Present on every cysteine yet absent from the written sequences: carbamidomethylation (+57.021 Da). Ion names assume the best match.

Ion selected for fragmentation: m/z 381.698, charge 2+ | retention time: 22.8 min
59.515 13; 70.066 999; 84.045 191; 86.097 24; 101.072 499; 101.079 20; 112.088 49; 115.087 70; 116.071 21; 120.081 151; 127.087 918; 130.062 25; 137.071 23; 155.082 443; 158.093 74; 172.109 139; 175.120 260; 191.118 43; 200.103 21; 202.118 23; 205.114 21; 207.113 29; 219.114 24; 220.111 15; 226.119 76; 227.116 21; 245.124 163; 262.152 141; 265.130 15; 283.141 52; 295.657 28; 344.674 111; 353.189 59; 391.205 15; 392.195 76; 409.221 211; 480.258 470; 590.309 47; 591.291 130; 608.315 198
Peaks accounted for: imm P (70.07) | imm Q-NH3 (84.05) | imm Q (101.07) | imm R-NH3 (112.09) | imm F (120.08) | a2 (127.09) | b2-H2O (137.07) | b2 (155.08) | y1-NH3 (158.09) | internal QA-CO (172.11) | y1 (175.12) | internal AF-CO (191.12) | internal QA (200.10) | internal AF (219.11) | internal PQ (226.12) | y2-NH3 (245.12) | y2 (262.15) | b3-H2O (265.13) | b3 (283.14) | y5-H2O++ (295.66) | y6-NH3++ (344.67) | y6++ (353.19) | y3-NH3 (392.20) | y3 (409.22) | y4 (480.26) | y5-H2O (590.31) | y5-NH3 (591.29) | y5 (608.32)
Sequence: GPQAFSR
Chance of being right: 0.99
Mods: none; Formula: C33H51N11O10; Share of listed intensity explained: 95%; Backbone bonds with an ion: 6 of 6; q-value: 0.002; Protein's organism: Homo sapiens; Specificity: one end was not made by the enzyme

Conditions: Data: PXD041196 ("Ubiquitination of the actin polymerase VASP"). The sample was sourced from Homo sapiens. The study maps ubiquitination sites on the actin polymerase VASP. Myc-tagged human VASP was expressed in HEK293 cells treated with the proteasome inhibitor MG-132, immunoprecipitated, gel-purified and digested with ArgC or trypsin to identify ubiquitinated lysines. Digestion of the proteins employed trypsin. Instrument used: Q Exactive HF. Fragmentation used: HCD.